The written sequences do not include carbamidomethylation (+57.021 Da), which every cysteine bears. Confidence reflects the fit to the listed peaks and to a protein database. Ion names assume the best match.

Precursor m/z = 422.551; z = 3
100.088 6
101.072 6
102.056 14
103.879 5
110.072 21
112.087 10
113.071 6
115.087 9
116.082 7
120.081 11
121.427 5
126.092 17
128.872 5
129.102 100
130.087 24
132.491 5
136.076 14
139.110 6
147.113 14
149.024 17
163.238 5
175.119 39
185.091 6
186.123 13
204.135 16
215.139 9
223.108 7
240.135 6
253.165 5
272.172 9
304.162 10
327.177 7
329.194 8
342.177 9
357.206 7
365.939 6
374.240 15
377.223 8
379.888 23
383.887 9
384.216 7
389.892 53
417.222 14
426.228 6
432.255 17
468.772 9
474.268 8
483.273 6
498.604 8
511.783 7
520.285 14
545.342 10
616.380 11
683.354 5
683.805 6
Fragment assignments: no ion series assigned
ID: unassigned
Neutral mass: 1264.631 Da

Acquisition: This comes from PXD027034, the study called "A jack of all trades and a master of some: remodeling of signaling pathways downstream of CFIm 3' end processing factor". The sample comes from Homo sapiens. Conditions of this sample: material: cultured cells (cell line). Measured on Q Exactive HF.